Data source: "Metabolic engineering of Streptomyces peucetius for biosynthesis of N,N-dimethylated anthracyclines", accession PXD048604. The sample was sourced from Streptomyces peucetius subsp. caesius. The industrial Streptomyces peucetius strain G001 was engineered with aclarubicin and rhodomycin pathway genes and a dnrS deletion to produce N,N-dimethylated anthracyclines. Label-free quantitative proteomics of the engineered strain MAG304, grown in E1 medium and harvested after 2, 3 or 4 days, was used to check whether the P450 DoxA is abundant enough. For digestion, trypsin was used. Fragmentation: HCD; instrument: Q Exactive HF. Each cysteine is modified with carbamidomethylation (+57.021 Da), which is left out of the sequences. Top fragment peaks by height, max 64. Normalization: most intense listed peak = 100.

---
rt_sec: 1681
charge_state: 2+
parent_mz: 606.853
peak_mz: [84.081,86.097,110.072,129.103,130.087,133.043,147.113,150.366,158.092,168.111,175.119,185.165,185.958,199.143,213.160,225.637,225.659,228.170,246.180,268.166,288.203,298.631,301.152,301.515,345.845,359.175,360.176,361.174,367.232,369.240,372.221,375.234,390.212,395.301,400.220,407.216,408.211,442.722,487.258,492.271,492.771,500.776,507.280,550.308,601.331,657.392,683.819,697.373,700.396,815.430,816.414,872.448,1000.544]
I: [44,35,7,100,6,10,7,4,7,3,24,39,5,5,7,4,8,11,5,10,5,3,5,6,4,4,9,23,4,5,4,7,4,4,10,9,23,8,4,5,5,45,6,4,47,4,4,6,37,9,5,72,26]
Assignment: IVKGDVPESLR
Est. probability: 0.99
Mods: none | Molecular formula: C53H93N15O17 | Calculated mass: 1211.6874 Da | Share of listed intensity explained: 61% | Cleavages seen: 9 of 10 | Taxon: Streptomyces peucetius | Observed mass: 1211.691 Da
Assigned peaks: y1 = 175.119; y2 = 288.203; y3 = 375.234; y5 = 601.331; y6 = 700.396; y7 = 815.430; y7^2 = 408.211; y8 = 872.448; y9 = 1000.544; y9^2 = 500.776; y10^2 = 550.308; b2 = 213.160; y1-NH3 = 158.092; y4-NH3 = 487.258; a2 = 185.165; VK internal = 228.170; KGD internal = 301.152; VKGD internal = 400.220; imm(K-NH3) = 84.081; imm(L/I) = 86.097